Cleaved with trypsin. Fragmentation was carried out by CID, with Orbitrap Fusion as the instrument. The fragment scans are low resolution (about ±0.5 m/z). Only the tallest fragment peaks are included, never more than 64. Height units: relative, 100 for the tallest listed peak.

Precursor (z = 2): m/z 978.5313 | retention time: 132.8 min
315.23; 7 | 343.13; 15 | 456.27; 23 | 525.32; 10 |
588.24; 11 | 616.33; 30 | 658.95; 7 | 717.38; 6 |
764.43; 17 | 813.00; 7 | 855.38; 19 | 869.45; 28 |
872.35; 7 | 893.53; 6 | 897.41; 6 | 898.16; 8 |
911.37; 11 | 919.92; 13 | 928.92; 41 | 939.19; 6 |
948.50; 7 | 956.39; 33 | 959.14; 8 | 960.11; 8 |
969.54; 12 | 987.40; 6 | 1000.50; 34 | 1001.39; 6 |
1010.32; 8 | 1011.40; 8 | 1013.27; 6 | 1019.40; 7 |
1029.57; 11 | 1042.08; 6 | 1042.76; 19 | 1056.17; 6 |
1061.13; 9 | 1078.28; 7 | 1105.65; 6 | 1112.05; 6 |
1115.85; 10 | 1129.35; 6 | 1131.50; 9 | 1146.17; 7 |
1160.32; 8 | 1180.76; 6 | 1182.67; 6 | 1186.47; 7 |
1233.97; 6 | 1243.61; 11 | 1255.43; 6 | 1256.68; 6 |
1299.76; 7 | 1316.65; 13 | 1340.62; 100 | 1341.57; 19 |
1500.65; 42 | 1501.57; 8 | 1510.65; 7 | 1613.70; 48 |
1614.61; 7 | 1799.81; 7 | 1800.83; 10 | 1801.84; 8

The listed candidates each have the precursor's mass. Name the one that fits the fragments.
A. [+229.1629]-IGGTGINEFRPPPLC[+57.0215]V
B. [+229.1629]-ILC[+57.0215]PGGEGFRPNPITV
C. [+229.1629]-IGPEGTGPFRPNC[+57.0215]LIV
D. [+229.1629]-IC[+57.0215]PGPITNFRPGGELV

The answer is B. b and y ions matched: 4 for A, 19 for B, 4 for C and 4 for D.

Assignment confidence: 99%
Peak annotations: {"1000.50": "y9", "1186.47": "y11", "1243.61": "y12", "1340.62": "y13", "1500.65": "y14", "1613.70": "y15", "343.13": "b1", "456.27": "b2", "616.33": "b3", "956.39": "b7", "1316.65": "b10", "764.43": "b12++", "813.00": "b13++", "869.45": "b14++", "919.92": "b15++", "525.32": "y5-H2O", "1510.65": "b12-NH3", "315.23": "a1", "588.24": "a3", "969.54": "precursor-H2O++", "1001.39": "y9 isotope", "1341.57": "y13 isotope", "1501.57": "y14 isotope", "1614.61": "y15 isotope"}